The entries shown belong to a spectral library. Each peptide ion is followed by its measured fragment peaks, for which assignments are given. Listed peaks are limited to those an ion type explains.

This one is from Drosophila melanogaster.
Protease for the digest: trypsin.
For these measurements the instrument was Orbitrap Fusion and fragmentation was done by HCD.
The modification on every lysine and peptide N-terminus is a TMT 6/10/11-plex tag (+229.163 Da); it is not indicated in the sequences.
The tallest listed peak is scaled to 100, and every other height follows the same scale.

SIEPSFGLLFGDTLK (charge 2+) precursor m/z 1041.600
120.081 12 immonium F
230.170 100 whole tag
289.207 7 a1
317.201 24 b1
376.275 51 y1
402.291 9 a2
430.285 19 b2
489.359 11 y2
531.333 15 a3
559.328 37 b3
590.407 21 y3
762.454 13 y5
909.523 12 y6
1022.609 4 y7
1060.585 7 b8
1523.861 8 y12
1524.871 11 y12 M+1
Chance of being right: 0.99

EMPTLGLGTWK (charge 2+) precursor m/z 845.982
230.170 75 whole tag
331.217 28 a1
359.212 100 b1
369.212 4 int(PTLG)
376.274 36 y1
462.257 27 a2
490.252 67 b2
562.353 30 y2
587.303 6 b3
660.357 7 a4
663.401 15 y3
688.352 22 b4
720.422 42 y4
773.441 12 a5
801.436 18 b5
833.507 13 y5
836.977 6 prec-H2O²⁺
858.457 25 b6
890.528 43 y6
943.546 6 a7
971.541 13 b7
1003.611 16 y7
1028.562 9 b8
1104.658 8 y8
1129.609 8 b9
1183.699 5 y9-H2O
1201.711 42 y9
1332.751 9 y10
Chance of being right: 0.99

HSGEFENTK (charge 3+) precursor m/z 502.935
120.081 85 immonium F
184.118 7 b1²⁺
218.629 13 b2-H2O²⁺
227.635 15 b2²⁺
230.170 52 whole tag
247.140 24 b3-H2O²⁺
249.123 11 int(EF-CO)
256.145 28 b3²⁺
277.118 11 int(EF)
311.661 8 b4-H2O²⁺
320.666 60 b4²⁺
339.235 11 a1
367.230 44 b1
376.276 62 y1
394.201 16 b5²⁺
454.262 18 b2
459.314 6 y2-H2O
477.324 46 y2
511.284 31 b3
573.358 8 y3-H2O
574.341 26 y3-NH3
591.368 49 y3
612.332 35 a4
640.327 100 b4
702.401 9 y4-H2O
703.383 13 y4-NH3
720.411 12 y4
759.403 12 a5
787.396 14 b5
916.440 4 b6
Chance of being right: 0.99

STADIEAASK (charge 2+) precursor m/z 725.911
230.170 84 whole tag
289.207 9 a1
317.202 21 b1
376.276 26 y1
390.255 7 a2
418.250 17 b2
461.292 6 a3
463.308 30 y2
489.287 12 b3
534.345 23 y3
604.314 100 b4
605.382 33 y4
716.907 14 prec-H2O²⁺
717.400 23 b5
734.425 24 y5
818.447 6 a6
846.442 35 b6
847.509 33 y6
917.479 23 b7
962.537 11 y7
988.516 16 b8
1033.574 8 y8
1134.622 8 y9
Chance of being right: 0.99